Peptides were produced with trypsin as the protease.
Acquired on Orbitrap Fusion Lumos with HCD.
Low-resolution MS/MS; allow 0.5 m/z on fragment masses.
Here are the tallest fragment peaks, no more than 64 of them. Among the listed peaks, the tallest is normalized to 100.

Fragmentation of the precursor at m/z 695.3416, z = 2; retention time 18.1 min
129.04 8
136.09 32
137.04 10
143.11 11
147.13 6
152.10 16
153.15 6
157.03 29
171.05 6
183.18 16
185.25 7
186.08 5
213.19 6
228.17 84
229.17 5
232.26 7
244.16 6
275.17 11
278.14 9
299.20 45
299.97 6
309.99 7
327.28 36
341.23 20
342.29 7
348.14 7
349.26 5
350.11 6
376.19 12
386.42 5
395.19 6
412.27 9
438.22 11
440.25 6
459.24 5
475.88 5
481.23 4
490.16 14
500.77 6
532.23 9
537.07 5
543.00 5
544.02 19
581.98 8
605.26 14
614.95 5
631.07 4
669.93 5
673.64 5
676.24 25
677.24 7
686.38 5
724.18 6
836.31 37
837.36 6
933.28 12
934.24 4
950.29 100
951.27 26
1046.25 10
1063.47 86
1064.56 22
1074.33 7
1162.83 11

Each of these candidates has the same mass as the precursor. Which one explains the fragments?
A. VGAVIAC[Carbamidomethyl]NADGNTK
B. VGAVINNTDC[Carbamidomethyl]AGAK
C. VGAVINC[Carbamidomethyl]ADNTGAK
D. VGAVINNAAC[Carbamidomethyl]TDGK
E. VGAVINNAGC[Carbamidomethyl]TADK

VGAVINC[Carbamidomethyl]ADNTGAK, option C. b and y ions that find a matching peak: 12 for A, 13 for B, 17 for C, 12 for D and 12 for E.

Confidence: near certain
Peak labels: 147.13 is y1, 275.17 is y3, 376.19 is y4, 490.16 is y5, 605.26 is y6, 676.24 is y7, 836.31 is y8, 950.29 is y9, 475.88 is y9^2, 1063.47 is y10, 532.23 is y10^2, 581.98 is y11^2, 157.03 is b2, 228.17 is b3, 327.28 is b4, 440.25 is b5, 933.28 is y9-17, 299.20 is a4, 412.27 is a5, 129.04 is a2 or y1-18, 677.24 is y7+i, 837.36 is y8+i, 934.24 is y9-17+i, 951.27 is y9+i, 1064.56 is y10+i